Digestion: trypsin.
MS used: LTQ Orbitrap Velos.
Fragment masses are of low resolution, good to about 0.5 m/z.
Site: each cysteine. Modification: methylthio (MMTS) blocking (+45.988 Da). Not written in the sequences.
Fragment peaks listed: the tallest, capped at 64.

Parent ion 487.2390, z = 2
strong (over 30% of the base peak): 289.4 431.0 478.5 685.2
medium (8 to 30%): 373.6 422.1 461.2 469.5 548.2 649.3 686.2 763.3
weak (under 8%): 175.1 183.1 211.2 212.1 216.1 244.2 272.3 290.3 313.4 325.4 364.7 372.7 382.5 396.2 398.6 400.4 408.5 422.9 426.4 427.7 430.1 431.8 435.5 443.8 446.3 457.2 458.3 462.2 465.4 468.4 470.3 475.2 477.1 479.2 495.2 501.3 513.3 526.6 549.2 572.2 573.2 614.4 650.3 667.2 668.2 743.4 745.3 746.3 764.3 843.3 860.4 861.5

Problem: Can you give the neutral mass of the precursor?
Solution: 972.463 Da, from (m/z − 1.00728) × 2.

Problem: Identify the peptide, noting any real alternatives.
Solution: LPNTSGDNR
Confidence: 0.99

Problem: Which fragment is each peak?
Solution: a2 = 183.1, b2 = 211.2, y2 = 289.4, y7-H2O(2+) or y7-NH3(2+) = 373.6, y8(2+) = 431.0, y4 = 461.2, y4 iso1 = 462.2, prec-H2O(2+) = 478.5, y5 = 548.2, y5 iso1 = 549.2, y6 = 649.3, y6 iso1 = 650.3, b7-H2O = 667.2, b7 = 685.2, b7 iso1 = 686.2, y7 = 763.3, y7 iso1 = 764.3, y8 = 860.4, y8 iso1 = 861.5

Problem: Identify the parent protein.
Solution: Phosphatidylethanolamine-binding protein (BEMITA_LOCUS7876, A0A9P0AEF5), residues 179 to 187 (not unique: other genes encoding it, 1).

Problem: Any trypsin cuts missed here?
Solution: Missed sites: 0.